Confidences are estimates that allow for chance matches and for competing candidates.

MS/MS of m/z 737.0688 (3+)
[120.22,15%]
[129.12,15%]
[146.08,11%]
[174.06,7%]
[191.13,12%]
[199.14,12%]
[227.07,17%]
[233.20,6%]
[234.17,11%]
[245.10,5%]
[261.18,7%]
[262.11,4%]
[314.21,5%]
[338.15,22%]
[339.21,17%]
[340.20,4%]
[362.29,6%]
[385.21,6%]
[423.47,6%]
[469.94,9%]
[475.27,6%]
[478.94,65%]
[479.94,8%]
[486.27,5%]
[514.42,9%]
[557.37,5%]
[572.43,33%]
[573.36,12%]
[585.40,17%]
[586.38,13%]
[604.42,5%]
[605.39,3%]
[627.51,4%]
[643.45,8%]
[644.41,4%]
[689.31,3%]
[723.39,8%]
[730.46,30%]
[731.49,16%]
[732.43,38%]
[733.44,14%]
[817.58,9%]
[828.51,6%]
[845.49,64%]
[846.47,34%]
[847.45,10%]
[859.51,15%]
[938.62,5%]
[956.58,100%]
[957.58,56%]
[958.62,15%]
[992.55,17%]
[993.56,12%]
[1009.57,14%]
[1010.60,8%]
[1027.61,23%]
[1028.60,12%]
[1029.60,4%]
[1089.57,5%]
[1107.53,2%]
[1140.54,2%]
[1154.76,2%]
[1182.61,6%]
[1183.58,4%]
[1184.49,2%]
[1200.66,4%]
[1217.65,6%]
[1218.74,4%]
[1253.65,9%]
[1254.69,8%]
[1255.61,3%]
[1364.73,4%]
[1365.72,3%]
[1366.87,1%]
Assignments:
234.17,y(2)
362.29,y(3)
475.27,y(4)
572.43,y(5)
643.45,y(6)
730.46,y(7)
859.51,y(8)
956.58,y(9)
478.94,y(9)²⁺
1027.61,y(10)
514.42,y(10)²⁺
1217.65,y(11)
1364.73,y(12)
486.27,b(4)
585.40,b(5)
732.43,b(6)
845.49,b(7)
423.47,b(7)²⁺
992.55,b(8)
1182.61,b(9)
1253.65,b(10)
627.51,b(10)²⁺
129.12,y(1)-H2O
938.62,y(9)-H2O
469.94,y(9)-H2O²⁺
1009.57,y(10)-H2O
1200.66,y(11)-NH3
828.51,b(7)-NH3
557.37,a(5)
817.58,a(7)
120.22,F immonium
573.36,y(5) isotope
644.41,y(6) isotope
731.49,y(7) isotope
733.44,b(6) isotope
846.47,b(7) isotope
957.58,y(9) isotope
993.56,b(8) isotope
1028.60,y(10) isotope
1183.58,b(9) isotope
1218.74,y(11) isotope
1254.69,b(10) isotope
1365.72,y(12) isotope
Leading candidate: KEDLVFIFW[Trp->Kynurenin]APESAPLKSK, probable
PTMs: oxidation to kynurenine on W9
Chemical formula: C105H161N23O29
Share of listed intensity explained: 76%
Precursor neutral mass: 2208.185 Da
Residues the ladder does not order: K1-L4, S18-K19

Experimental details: The sample was obtained from Homo sapiens. The study asks which proteins associate with the CTP synthetase CTPS1. GFP-tagged CTPS1 or GFP alone was stably expressed in CTPS1-knockout HEK293T cells and pulled down with anti-GFP beads for interactor identification by LC-MS/MS, with four independent samples per bait. Sample conditions: strain: HEK293T; material: cells; extract: GFP-Trap immunoprecipitate, on-bead tryptic digest. Digestion protease: trypsin. Spectra were recorded on Orbitrap Fusion using HCD fragmentation. Fragment tolerance: 0.5 m/z.